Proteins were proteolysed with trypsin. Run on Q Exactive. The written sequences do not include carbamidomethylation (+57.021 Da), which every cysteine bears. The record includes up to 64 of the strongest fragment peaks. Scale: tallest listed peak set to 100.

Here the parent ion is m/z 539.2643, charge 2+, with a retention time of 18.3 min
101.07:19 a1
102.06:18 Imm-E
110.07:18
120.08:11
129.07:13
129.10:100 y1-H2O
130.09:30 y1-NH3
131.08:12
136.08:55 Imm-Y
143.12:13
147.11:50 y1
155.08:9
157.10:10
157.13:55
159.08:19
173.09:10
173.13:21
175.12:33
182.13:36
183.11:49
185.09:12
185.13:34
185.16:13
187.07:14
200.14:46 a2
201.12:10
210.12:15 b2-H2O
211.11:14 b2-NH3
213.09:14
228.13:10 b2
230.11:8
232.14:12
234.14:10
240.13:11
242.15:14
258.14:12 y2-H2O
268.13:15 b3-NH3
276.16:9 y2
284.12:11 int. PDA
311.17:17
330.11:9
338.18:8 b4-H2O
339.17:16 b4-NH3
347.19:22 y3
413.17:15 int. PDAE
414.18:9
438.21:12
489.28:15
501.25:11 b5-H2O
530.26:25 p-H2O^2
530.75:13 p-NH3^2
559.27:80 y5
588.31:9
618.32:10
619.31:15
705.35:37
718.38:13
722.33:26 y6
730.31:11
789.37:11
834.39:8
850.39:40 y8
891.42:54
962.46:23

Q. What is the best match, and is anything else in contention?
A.
  QVGAYPDAEK (99%)
Looks chimeric with: LAGESESNLR, 2+, precursor 538.27. Ions: y1 175.12, b2 185.13, b3 242.15, y4 489.28, y5 618.32, y6 705.35, y7 834.39, y8 891.42, y9 962.46